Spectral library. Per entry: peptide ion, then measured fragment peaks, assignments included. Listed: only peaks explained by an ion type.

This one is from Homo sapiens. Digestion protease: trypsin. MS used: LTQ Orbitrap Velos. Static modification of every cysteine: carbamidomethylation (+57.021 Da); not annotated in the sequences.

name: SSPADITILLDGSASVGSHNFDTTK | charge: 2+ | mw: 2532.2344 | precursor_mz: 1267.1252
│ m/z │ Intensität │ Zuordnung │
│ 215.139 │ 7.5 │ IT internal │
│ 252.108 │ 4.3 │ HN internal │
│ 254.113 │ 4.1 │ b3-18 │
│ 284.124 │ 100.0 │ PAD internal │
│ 310.212 │ 5.1 │ ITI-18 internal │
│ 312.155 │ 5.5 │ DIT-18 internal │
│ 328.223 │ 4.4 │ ITI internal │
│ 330.165 │ 4.2 │ DIT internal │
│ 349.207 │ 5.4 │ y3 │
│ 371.155 │ 12.5 │ SPAD internal │
│ 397.206 │ 20.1 │ PADI internal │
│ 440.176 │ 13.5 │ b5-18 │
│ 443.250 │ 4.2 │ DITI internal │
│ 458.186 │ 13.0 │ b5 │
│ 464.236 │ 6.1 │ y4 │
│ 498.255 │ 10.0 │ PADIT internal │
│ 553.260 │ 7.9 │ b6-18 │
│ 571.273 │ 10.2 │ b6 │
│ 611.337 │ 7.5 │ PADITI internal │
│ 654.307 │ 16.0 │ b7-18 │
│ 672.318 │ 9.2 │ b7 │
│ 725.343 │ 14.5 │ y6 │
│ 767.399 │ 9.1 │ b8-18 │
│ 862.402 │ 14.6 │ y7 │
│ 949.432 │ 8.9 │ y8 │
│ 1006.458 │ 28.6 │ y9 │
│ 1105.523 │ 10.5 │ y10 │
│ 1192.568 │ 11.0 │ y11 │
│ 1263.593 │ 6.2 │ y12 │
│ 1350.617 │ 5.4 │ y13 │
│ 1389.638 │ 5.1 │ y14-18 │
│ 1390.636 │ 5.8 │ y14-17 │
│ 1407.649 │ 30.4 │ y14 │
│ 1505.653 │ 5.0 │ y15-17 │
│ 1522.683 │ 20.2 │ y15 │
│ 1618.720 │ 5.0 │ y16-17 │
│ 1635.757 │ 19.7 │ y16 │
│ 1730.833 │ 4.7 │ y17-18 │
│ 1748.850 │ 19.5 │ y17 │
│ 1861.931 │ 4.4 │ y18 │
│ 1962.977 │ 5.1 │ y19 │
│ 1963.969 │ 7.1 │ y19 M+1 │
$$$$
P(correct): 0.99